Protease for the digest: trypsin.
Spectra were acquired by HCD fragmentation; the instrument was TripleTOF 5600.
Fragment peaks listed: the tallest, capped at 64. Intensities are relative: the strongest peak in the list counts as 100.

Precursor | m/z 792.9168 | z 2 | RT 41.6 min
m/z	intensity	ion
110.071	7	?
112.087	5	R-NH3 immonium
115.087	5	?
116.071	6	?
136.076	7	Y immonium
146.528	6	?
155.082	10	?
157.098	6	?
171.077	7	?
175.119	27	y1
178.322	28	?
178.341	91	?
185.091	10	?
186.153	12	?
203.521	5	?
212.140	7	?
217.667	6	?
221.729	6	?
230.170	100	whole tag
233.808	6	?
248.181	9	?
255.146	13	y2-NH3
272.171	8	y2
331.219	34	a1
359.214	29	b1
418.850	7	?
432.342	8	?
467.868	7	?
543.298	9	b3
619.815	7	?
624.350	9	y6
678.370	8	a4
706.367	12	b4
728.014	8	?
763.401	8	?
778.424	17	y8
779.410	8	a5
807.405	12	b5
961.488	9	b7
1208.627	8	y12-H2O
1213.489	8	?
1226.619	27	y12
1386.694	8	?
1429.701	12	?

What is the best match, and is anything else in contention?
1) [TMT6plex]-EPSYTPGPPSAPR	confident

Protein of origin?
Titin (TTN, Q8WZ42), residues 30264 to 30276.

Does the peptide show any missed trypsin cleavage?
No site was missed.

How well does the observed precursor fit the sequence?
Using the theoretical m/z of 792.9146, one obtains an error of +2.8 ppm.

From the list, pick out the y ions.
y1, y2, y6, y8 and y12.